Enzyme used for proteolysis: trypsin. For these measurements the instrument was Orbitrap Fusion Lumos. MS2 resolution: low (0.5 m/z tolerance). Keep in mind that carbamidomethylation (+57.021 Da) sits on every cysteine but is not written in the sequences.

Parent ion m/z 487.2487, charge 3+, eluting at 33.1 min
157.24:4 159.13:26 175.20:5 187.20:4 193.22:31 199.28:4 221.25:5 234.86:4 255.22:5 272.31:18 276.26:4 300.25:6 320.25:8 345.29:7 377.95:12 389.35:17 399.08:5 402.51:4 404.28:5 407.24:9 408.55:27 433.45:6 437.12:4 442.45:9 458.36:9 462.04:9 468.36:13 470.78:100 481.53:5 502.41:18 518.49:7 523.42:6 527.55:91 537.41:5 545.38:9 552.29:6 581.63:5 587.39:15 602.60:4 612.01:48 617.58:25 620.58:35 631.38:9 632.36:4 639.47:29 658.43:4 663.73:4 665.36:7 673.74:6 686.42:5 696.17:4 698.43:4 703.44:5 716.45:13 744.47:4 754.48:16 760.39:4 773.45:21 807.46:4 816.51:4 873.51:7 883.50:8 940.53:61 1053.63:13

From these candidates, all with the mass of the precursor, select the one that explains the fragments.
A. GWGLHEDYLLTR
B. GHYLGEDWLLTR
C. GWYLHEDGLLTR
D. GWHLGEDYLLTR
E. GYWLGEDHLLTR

E, peptide GYWLGEDHLLTR.

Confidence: secure, 99%
Fragment assignments: 157.24 [y1-H2O], 159.13 [immonium W], 175.20 [y1], 193.22 [a2], 221.25 [b2], 276.26 [y2], 320.25 [y5²⁺], 377.95 [y6²⁺], 389.35 [y3], 407.24 [b3], 442.45 [y7²⁺], 462.04 [y8-H2O²⁺], 468.36 [y11³⁺], 470.78 [y8²⁺], 502.41 [y4], 527.55 [y9²⁺], 620.58 [y10²⁺], 639.47 [y5], 754.48 [y6], 883.50 [y7], 940.53 [y8], 1053.63 [y9]